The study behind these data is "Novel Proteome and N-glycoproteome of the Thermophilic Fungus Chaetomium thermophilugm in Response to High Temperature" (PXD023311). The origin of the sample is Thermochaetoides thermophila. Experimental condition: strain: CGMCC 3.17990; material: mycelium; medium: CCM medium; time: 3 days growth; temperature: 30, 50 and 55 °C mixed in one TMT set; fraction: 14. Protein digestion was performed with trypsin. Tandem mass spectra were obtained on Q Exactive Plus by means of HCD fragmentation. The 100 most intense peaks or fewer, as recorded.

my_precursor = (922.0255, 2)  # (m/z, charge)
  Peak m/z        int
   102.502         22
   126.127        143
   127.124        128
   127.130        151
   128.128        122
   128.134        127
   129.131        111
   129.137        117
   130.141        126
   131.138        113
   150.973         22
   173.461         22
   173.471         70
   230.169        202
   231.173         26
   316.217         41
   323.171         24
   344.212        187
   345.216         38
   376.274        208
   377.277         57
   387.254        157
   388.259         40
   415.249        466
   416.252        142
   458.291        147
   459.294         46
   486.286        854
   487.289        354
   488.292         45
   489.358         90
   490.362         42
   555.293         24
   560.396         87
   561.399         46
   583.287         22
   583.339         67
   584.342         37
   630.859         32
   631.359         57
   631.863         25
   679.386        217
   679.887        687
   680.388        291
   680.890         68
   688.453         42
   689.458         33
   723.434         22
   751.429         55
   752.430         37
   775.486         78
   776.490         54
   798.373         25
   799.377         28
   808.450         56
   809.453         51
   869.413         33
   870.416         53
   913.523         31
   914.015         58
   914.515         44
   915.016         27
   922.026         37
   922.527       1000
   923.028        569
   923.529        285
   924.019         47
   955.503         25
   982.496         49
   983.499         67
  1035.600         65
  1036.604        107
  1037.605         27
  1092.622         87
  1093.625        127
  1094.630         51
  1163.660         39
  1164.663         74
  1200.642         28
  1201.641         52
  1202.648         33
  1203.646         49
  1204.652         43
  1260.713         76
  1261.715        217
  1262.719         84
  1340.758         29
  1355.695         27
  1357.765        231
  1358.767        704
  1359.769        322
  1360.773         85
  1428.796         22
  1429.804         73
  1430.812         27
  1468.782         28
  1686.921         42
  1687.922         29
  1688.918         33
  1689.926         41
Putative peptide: (tmt)-NAAPPAGPYSQAIK(tmt)
How sure: 99%
Modified residues: a TMT 6/10/11-plex tag on the N-terminus and a TMT 6/10/11-plex tag on K14
Formula: C78[13C]8H137N19[15N]2O23
Theoretical neutral mass: 1842.0405 Da
Intensity explained: 49%
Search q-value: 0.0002
Measured neutral mass: 1842.036 Da
Annotated peaks:
- reporter, 126.13
- reporter, 127.12
- reporter, 127.13
- reporter, 128.13
- reporter, 128.13
- reporter, 129.13
- reporter, 129.14
- reporter, 130.14
- reporter, 131.14
- intact tag, 230.17
- intact tag 13C, 231.17
- a1, 316.22
- int PPAG, 323.17
- b1, 344.21
- b1 13C, 345.22
- y1, 376.27
- y1 13C, 377.28
- a2, 387.25
- a2 13C, 388.26
- b2, 415.25
- b2 13C, 416.25
- a3, 458.29
- a3 13C, 459.29
- b3, 486.29
- b3 13C, 487.29
- b3 13C2, 488.29
- y2, 489.36
- y2 13C, 490.36
- y3, 560.40
- y3 13C, 561.40
- int PPAGPY, 583.29
- b4, 583.34
- b4 13C, 584.34
- y10 2+, 630.86
- y11 2+, 679.39
- y4, 688.45
- y4 13C, 689.46
- a6, 723.43
- b6, 751.43
- b6 13C, 752.43
- y5, 775.49
- y5 13C, 776.49
- b7, 808.45
- b7 13C, 809.45
- precursor 2+, 922.03
- y7, 1035.60
- y8, 1092.62
- y9, 1163.66
- y10, 1260.71
- y11, 1357.77
- y12, 1428.80